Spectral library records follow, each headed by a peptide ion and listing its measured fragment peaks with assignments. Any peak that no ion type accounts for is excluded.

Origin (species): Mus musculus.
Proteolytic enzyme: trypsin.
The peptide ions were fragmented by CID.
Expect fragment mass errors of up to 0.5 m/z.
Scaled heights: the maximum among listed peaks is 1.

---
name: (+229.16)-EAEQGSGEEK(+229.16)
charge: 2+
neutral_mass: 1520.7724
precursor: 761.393
MZ: [331.3, 359.3, 376.3, 430.3, 505.3, 559.3, 634.2, 687.4, 691.3, 744.3, 752.5, 778.3, 831.3, 835.3, 946.4, 963.3, 1017.5, 1092.4, 1146.5, 1163.5, 1164.4]
y: [0.10, 0.25, 0.27, 0.14, 0.31, 0.45, 0.06, 0.37, 0.23, 0.29, 1.00, 0.13, 0.14, 0.40, 0.22, 0.25, 0.31, 0.17, 0.36, 0.34, 0.12]
ann: ["a1", "b1", "y1", "b2", "y2", "b3", "y3", "b4", "y4", "b5", "parent-H2O(2+)", "y5", "b6", "y6", "y7-NH3", "y7", "b8", "y8", "b9", "y9", "y9+i"]
Certainty: 0.99

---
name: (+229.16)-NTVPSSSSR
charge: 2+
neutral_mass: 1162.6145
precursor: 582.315
MZ: [175.1, 316.2, 344.2, 417.1, 436.0, 445.2, 516.2, 526.1, 544.2, 573.4, 603.2, 620.3, 728.3, 815.2, 820.3, 902.4, 989.4]
y: [0.03, 0.03, 0.10, 0.03, 0.04, 0.15, 0.05, 0.06, 0.54, 1.00, 0.07, 0.50, 0.05, 0.06, 0.17, 0.07, 0.10]
ann: ["y1", "a1", "b1", "a2", "y4", "b2", "a3", "b3-H2O", "b3", "parent-H2O(2+)", "y6-NH3", "y6", "b5", "b6", "y8", "b7", "b8"]
Certainty: 0.99

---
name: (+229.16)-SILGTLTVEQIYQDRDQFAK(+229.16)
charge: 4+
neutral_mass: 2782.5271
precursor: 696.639
MZ: [376.2, 447.2, 448.1, 497.4, 498.9, 554.9, 572.4, 594.2, 595.2, 618.9, 636.2, 683.3, 700.5, 722.2, 757.0, 774.4, 814.4, 821.4, 885.7, 915.3, 974.2, 1095.9]
y: [0.29, 0.76, 0.18, 0.23, 1.00, 0.56, 0.63, 0.34, 0.11, 0.40, 0.24, 0.15, 0.25, 0.12, 0.40, 0.57, 0.20, 0.22, 0.60, 0.11, 0.21, 0.37]
ann: ["y1", "y2", "y2+i", "y6(2+)", "y10-H2O(3+) or b8-H2O(2+)", "y7(2+)", "b9(2+) or a4", "y3", "y3+i", "y8(2+)", "b10(2+)", "b5-H2O", "y9(2+)", "y4", "y10(2+)", "b12(2+)", "b6", "y11(2+)", "y12(2+)", "b7", "b15(2+)", "b17(2+)"]
Certainty: 0.99

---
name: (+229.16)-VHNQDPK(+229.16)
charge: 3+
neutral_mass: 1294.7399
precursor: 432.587
MZ: [237.3, 290.8, 354.8, 376.2, 406.7, 412.4, 415.6, 466.2, 467.2, 473.2, 474.2, 570.4, 588.2, 589.1]
y: [0.09, 0.06, 0.22, 0.04, 0.30, 1.00, 0.07, 0.06, 0.02, 0.49, 0.14, 0.02, 0.09, 0.03]
ann: ["y2(2+)", "b3(2+)", "b4(2+)", "y1", "y5-H2O(2+)", "b5(2+)", "y5(2+)", "b2", "b2+i", "y2", "y2+i", "y3-H2O", "y3", "y3+i"]
Certainty: 0.95

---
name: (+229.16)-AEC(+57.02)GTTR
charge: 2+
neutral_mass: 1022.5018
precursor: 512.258
MZ: [175.1, 273.2, 301.2, 402.2, 430.2, 434.2, 503.3, 590.2, 594.2, 647.3, 720.2, 723.2, 730.2, 748.2, 849.3]
y: [0.16, 0.06, 0.08, 0.10, 0.41, 0.05, 1.00, 0.09, 0.40, 0.16, 0.06, 0.17, 0.10, 0.34, 0.32]
ann: ["y1", "a1", "b1", "a2", "b2", "y4", "parent-H2O(2+)", "b3", "y5", "b4", "a5", "y6", "b5-H2O", "b5", "b6"]
Certainty: 0.99